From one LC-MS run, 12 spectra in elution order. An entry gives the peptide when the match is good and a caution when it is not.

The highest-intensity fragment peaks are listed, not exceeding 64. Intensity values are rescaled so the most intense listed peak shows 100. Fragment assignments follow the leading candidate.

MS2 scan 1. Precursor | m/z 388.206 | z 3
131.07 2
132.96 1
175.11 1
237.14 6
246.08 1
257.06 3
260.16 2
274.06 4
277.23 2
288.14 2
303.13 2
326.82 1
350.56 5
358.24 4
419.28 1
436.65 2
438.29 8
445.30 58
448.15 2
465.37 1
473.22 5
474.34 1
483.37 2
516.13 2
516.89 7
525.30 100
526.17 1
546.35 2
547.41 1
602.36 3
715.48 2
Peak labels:
473.22 → y4
237.14 → y4++
602.36 → y5 +E
358.24 → y6++ +L
445.30 → y7++ +C[+71.0371]
525.30 → y8++ +C[+57.0215]
350.56 → y8+++
274.06 → b2 +IC[+57.0215]
448.15 → b3 +C[+71.0371]
516.13 → y8-H2O++
257.06 → b2-NH3
474.34 → y4 13C
Peptide call: IC[+57.0215]C[+71.0371]LEGLKR
Probability: 90%
Lower-ranked matches: none found
Modifications: carbamidomethylation on C2 and propionamide on C3
Monoisotopic mass: 1161.5998 Da
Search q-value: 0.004
Observed mass: 1161.596 Da

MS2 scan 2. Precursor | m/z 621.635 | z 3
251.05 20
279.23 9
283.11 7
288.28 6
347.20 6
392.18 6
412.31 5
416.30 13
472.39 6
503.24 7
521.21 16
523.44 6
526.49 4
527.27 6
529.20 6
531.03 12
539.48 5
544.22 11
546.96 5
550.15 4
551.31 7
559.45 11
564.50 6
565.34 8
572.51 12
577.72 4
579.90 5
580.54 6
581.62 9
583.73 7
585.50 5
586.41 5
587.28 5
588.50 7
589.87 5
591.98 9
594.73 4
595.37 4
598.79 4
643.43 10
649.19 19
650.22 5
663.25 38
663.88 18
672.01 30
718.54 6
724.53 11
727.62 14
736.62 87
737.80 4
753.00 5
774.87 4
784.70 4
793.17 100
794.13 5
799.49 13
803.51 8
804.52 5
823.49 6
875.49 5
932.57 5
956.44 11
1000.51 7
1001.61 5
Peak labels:
416.30 → y4
544.22 → y5 +Q
643.43 → y6 +V
932.57 → y8 +EC[+57.0215]
559.45 → y10++ +GK
672.01 → y12++ +QP
736.62 → y13++ +E
793.17 → y14++ +L
279.23 → b2 +N[+0.9840]Y
392.18 → b3 +L
521.21 → b4 +E
649.19 → b5 +Q
724.53 → b12++
727.62 → y13-H2O++
503.24 → b4-H2O
799.49 → b14-H2O++
251.05 → a2
531.03 → y9++ or b9++
663.25 → y12-H2O++ or y12-NH3++
803.51 → y7 or b7
650.22 → b5 13C
Peptide call: N[+0.9840]YLEQPGKEC[+57.0215]VQPATK
Probability: 95%
Lower-ranked matches: none found
Modifications: deamidation on N1 and carbamidomethylation on C10
Monoisotopic mass: 1861.8880 Da
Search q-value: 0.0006
Observed mass: 1861.883 Da

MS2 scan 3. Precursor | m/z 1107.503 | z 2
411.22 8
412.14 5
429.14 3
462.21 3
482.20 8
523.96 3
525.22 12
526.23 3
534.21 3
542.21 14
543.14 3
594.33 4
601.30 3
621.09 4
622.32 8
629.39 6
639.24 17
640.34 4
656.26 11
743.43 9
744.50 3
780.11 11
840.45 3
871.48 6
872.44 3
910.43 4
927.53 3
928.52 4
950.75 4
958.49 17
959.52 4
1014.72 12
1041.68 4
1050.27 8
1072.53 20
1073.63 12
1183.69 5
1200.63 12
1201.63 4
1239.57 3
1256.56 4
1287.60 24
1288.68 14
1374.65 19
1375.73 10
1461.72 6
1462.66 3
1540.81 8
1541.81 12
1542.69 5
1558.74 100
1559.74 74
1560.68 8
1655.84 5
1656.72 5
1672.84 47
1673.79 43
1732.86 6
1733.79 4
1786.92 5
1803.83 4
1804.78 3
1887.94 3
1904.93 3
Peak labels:
482.20 → y4
629.39 → y5 +F
743.43 → y6 +N
871.48 → y7 +Q
958.49 → y8 +S
1072.53 → y9 +N
1200.63 → y10 +Q
1287.60 → y11 +S
1374.65 → y12 +S
1461.72 → y13 +S
1558.74 → y14 +P
780.11 → y14++
1672.84 → y15 +N
429.14 → b4
542.21 → b5 +I
656.26 → b6 +N
840.45 → b8 +PS
927.53 → b9 +S
1256.56 → b12 +SQN
1732.86 → b16
1803.83 → b17 +A
1904.93 → b18 +T
1183.69 → y10-NH3
1540.81 → y14-H2O
1655.84 → y15-NH3
525.22 → b5-NH3
639.24 → b6-NH3
910.43 → b9-NH3
1239.57 → b12-NH3
1786.92 → b17-NH3
1887.94 → b18-NH3
411.22 → y3 or b4-H2O
526.23 → b5-NH3 13C
543.14 → b5 13C
640.34 → b6-NH3 13C
744.50 → y6 13C
872.44 → y7 13C
959.52 → y8 13C
1073.63 → y9 13C
1201.63 → y10 13C
1288.68 → y11 13C
1375.73 → y12 13C
1462.66 → y13 13C
1559.74 → y14 13C
1656.72 → y15-NH3 13C
1673.79 → y15 13C
1733.79 → b16 13C
1804.78 → b17 13C
Peptide call: NAQ[+0.9840]NINPSSSQNSQNFATYK
Probability: 40%
Lower-ranked matches: NAQN[+0.9840]INPSSSQNSQNFATYK (30%); N[+0.9840]AQNINPSSSQNSQNFATYK (20%)
Same sequence; the site is what is uncertain.
Observed mass: 2212.991 Da

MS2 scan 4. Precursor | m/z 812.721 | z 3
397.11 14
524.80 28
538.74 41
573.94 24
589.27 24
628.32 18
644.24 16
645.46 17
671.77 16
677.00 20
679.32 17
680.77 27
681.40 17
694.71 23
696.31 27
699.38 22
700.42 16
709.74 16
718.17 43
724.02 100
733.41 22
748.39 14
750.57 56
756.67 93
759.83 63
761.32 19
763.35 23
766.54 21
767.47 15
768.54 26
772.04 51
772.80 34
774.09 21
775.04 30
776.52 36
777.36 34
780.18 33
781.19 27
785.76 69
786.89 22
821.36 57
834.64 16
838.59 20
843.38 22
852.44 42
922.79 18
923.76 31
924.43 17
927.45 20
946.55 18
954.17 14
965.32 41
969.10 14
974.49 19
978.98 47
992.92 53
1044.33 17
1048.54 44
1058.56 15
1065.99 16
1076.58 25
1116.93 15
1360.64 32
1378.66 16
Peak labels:
724.02 → y6
821.36 → y7 +P
1076.58 → y10 +PGT
589.27 → y11++ +T
681.40 → y13++ +AI
775.04 → y15++ +ST
852.44 → y17++ +PG
974.49 → b11
573.94 → b13++ +TA
1360.64 → b15 +IT
680.77 → b15++
1044.33 → b22++
843.38 → y17-H2O++
671.77 → b15-H2O++
538.74 → b12++ or y10++
Peptide call: SGTSTPTTPGSTAITPGTPPS[+27.9949]YSSR
Probability: 10%
Lower-ranked matches: SGTSTPTTPGSTAITPGT[+27.9949]PPSYSSR (10%); SGTSTPTTPGSTAITPGTPPSYS[+27.9949]SR (5%); SGTSTPTTPGSTAITPGTPPSYSS[+27.9949]R (5%)
Same sequence; the site is what is uncertain.
Observed mass: 2435.141 Da

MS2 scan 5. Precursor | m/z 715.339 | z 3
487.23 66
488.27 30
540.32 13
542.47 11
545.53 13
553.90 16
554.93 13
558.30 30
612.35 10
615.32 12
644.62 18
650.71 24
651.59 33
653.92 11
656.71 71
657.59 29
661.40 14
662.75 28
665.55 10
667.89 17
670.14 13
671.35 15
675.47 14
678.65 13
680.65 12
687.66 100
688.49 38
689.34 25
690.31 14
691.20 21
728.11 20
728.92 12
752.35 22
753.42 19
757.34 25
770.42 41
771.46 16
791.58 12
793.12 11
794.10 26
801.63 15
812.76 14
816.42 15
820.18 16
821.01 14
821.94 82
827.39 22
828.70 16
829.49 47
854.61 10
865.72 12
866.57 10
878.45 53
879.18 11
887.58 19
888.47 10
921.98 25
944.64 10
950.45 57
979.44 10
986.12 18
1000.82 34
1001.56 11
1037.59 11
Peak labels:
487.23 → y4
558.30 → y5 +A
689.34 → y6 +M
687.66 → y13++
770.42 → b8
794.10 → b16++
829.49 → b17++ +A
540.32 → y5-H2O
671.35 → y6-H2O
752.35 → b8-H2O
690.31 → y6 13C
771.46 → b8 13C
Peptide call: ASPGTQDLPGIQ[+0.9840]TGMMAPENK
Probability: 30%
Lower-ranked matches: ASPGTQDLPGIQTGMMAPENK with an M+1 precursor (5%)
Deamidation and a 13C precursor both add about 1 Da.
Observed mass: 2142.995 Da

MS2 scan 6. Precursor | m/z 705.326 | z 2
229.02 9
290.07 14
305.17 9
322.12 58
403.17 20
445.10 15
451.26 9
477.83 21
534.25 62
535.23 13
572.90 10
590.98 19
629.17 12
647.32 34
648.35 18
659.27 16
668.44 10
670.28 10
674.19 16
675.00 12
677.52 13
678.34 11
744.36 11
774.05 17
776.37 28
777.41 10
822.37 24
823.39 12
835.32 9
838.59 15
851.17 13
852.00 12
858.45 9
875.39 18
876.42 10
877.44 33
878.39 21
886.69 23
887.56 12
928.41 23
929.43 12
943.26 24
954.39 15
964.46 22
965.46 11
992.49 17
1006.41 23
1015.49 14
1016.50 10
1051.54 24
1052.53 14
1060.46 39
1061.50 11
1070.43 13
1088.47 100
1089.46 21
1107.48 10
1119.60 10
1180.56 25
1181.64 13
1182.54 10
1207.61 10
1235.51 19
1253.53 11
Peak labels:
290.07 → y2 +DR
403.17 → y3 +L
534.25 → y4 +M
647.32 → y5 +I
776.37 → y6 +E
877.44 → y7 +T
964.46 → y8 +S
1051.54 → y9 +S
1180.56 → y10 +E
590.98 → y10++
229.02 → b2 +DI
445.10 → b4 +ES
875.39 → b8
1006.41 → b9 +M
1119.60 → b10 +L
744.36 → b7-H2O
535.23 → y4 13C
648.35 → y5 13C
777.41 → y6 13C
876.42 → b8 13C
878.39 → y7 13C
965.46 → y8 13C
1052.53 → y9 13C
1181.64 → y10 13C
Peptide call: DIESSTEIMLDR with an M+1 precursor
Probability: 75%
Lower-ranked matches: none found
Observed mass: 1408.637 Da (M+1 peak)

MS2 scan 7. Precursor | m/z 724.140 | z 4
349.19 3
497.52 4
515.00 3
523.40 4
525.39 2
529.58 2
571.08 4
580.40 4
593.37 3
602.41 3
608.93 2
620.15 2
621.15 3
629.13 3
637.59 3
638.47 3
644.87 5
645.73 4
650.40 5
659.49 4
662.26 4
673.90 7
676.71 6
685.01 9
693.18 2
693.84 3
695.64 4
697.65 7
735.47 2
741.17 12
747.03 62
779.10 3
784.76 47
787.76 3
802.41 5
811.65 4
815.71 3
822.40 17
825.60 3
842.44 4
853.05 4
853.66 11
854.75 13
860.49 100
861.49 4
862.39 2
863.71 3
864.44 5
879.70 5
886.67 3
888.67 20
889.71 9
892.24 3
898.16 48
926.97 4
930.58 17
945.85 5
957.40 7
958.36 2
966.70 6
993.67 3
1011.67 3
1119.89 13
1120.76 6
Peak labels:
659.49 → y5
853.66 → y15++
1119.89 → y20++
747.03 → y20+++
784.76 → y21+++ +L
822.40 → y22+++ +L
860.49 → y23+++ +N
898.16 → y24+++ +I
685.01 → b13-H2O++
Peptide call: NSINLLPNHLAQALHVQSGPEEINKR with an M+1 precursor
Probability: 98%
Lower-ranked matches: none found
Modifications: none
Monoisotopic mass: 2891.5366 Da
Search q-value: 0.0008
Observed mass: 2892.531 Da (M+1 peak)

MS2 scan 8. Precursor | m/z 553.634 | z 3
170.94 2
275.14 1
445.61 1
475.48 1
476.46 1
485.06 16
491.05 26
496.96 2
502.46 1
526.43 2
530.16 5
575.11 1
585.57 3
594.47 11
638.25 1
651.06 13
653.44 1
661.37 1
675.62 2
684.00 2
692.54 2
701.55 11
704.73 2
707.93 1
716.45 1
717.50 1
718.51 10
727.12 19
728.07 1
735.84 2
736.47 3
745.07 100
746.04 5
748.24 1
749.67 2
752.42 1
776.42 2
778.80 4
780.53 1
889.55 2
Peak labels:
776.42 → y7
530.16 → y10++ +AVL
594.47 → y11++ +Q
651.06 → y12++ +L
701.55 → y13++ +T
745.07 → y14++ +S
496.96 → y14+++
170.94 → b2 +GL
585.57 → y11-H2O++
491.05 → b10-H2O++ or y14-H2O+++
Peptide call: GLSTLQAVLDS[+27.9949]AAEKK
Probability: 85%
Lower-ranked matches: none found
Modifications: formylation on S11
Monoisotopic mass: 1657.8887 Da
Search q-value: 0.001
Observed mass: 1657.880 Da

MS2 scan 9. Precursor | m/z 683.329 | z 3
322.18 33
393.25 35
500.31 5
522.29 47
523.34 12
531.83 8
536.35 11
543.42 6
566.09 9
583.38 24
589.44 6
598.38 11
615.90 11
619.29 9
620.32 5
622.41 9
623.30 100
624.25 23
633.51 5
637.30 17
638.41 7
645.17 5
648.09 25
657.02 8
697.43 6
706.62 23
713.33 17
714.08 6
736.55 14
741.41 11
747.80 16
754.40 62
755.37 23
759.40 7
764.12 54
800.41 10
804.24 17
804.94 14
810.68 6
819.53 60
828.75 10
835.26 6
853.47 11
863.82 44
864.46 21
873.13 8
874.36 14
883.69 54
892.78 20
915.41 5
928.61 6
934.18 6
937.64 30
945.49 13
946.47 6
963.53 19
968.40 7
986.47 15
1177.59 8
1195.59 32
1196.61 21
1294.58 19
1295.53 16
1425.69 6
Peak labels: no assignments
Peptide call: no confident match
Observed mass: 2046.965 Da

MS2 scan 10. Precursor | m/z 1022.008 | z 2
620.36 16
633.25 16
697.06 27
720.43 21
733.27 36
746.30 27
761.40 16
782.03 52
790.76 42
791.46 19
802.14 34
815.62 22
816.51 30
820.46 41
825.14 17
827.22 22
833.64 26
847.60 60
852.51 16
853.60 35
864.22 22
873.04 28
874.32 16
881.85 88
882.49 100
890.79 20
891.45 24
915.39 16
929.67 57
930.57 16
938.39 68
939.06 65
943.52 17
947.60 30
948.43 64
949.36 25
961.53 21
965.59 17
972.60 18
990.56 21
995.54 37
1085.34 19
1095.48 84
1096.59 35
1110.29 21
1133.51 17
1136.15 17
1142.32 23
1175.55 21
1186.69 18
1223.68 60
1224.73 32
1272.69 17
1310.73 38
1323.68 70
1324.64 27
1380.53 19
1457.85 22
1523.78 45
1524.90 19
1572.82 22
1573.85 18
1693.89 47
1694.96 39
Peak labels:
633.25 → y6
720.43 → y7 +S
1095.48 → y10 +PFM
1223.68 → y11 +K
1310.73 → y12 +S
1457.85 → y13 +F
1572.82 → y14 +D
733.27 → b6
820.46 → b7 +S
948.43 → b8 +K
1323.68 → b11 +PFM
1523.78 → b13 +SL
1693.89 → b15 +GI
847.60 → b15++
947.60 → b17++ +SI
1175.55 → b10-NH3
949.36 → b8 13C
1096.59 → y10 13C
1224.73 → y11 13C
1324.64 → b11 13C
1524.90 → b13 13C
1573.85 → y14 13C
1694.96 → b15 13C
Peptide call: EEVIDFSKPFMSLGISIM
Probability: 99%
Lower-ranked matches: none found
Modifications: none
Monoisotopic mass: 2042.0104 Da
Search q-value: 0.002
Observed mass: 2042.001 Da

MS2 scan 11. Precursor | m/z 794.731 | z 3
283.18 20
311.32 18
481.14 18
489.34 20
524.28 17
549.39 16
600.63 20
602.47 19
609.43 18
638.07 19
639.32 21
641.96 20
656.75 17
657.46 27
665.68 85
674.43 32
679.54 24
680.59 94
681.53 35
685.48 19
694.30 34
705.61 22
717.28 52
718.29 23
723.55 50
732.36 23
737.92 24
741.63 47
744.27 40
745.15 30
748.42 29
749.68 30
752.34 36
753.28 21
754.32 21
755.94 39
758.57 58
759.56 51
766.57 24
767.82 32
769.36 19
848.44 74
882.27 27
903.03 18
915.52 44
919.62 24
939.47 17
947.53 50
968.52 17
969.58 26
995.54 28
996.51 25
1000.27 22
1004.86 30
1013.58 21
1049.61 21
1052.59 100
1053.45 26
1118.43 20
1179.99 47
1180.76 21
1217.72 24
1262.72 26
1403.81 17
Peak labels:
489.34 → y4
602.47 → y5 +I
717.28 → y6 +D
848.44 → y7 +M
995.54 → y8 +F
1052.59 → y9 +G
732.36 → y13++
919.62 → b8
1217.72 → b11 +LAN
609.43 → b11++
665.68 → b12++ +L
694.30 → b13++ +G
767.82 → b14++ +F
947.53 → b17++ +MDI
1004.86 → b18++ +D
1118.43 → b20++ +LN
685.48 → b13-H2O++
718.29 → y6 13C
1053.45 → y9 13C
Peptide call: N[+0.9840]GIGYHYILANLGFMDIDLNK
Probability: 50%
Lower-ranked matches: NGIGYHYILAN[+0.9840]LGFMDIDLNK (30%)
Same sequence; the site is what is uncertain.
Observed mass: 2381.171 Da

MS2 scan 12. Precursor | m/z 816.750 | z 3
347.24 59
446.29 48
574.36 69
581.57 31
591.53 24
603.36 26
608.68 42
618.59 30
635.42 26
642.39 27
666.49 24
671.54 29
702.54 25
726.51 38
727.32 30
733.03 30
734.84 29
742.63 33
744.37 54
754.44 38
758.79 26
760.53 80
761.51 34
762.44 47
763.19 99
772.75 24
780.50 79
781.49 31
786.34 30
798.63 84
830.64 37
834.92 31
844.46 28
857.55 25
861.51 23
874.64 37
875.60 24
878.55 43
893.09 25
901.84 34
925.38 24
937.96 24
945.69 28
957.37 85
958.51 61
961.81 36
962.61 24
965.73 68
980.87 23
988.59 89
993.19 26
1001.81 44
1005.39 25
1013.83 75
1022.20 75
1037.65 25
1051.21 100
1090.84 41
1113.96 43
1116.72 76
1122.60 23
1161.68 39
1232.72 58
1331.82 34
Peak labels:
347.24 → y3 +TAR
446.29 → y4 +V
574.36 → y5 +Q
760.53 → y6 +W
874.64 → y7 +N
988.59 → y8 +N
1116.72 → y9 +Q
744.37 → y13++
901.84 → y16++ +AIM
965.73 → y17++ +Q
1022.20 → y18++ +L
830.64 → b8
1161.68 → b11 +MEA
581.57 → b11++
1232.72 → b12 +A
1331.82 → b13 +V
666.49 → b13++
844.46 → b16++ +QNN
937.96 → b17++ +W
1001.81 → b18++ +Q
1051.21 → b19++ +V
761.51 → y6 13C
875.60 → y7 13C
Peptide call: GFSILQAIMEAAVQNNWQVTAR with an M+1 precursor
Probability: 75%
Lower-ranked matches: GFSILQAIMEAAVQ[+0.9840]NNWQVTAR (10%)
Deamidation and a 13C precursor both add about 1 Da.
Observed mass: 2447.228 Da (M+1 peak)

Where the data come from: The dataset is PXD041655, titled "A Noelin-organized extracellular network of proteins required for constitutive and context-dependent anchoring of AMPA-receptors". The study's record names Mus musculus and Rattus norvegicus. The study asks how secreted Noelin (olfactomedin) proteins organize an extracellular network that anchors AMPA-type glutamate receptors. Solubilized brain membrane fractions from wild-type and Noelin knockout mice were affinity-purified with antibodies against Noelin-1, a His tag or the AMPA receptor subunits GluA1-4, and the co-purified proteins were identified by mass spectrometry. Conditions of this sample: method: Orbitrap Elite, nanoLC-MS/MS, CID top-10, positive; genotype: wild type; treatment: affinity purification with anti-GluA1-4 antibody mix. Peptides were produced with trypsin as the protease. The data were collected using CID fragmentation. Fragment masses are of low resolution, good to about 0.5 m/z.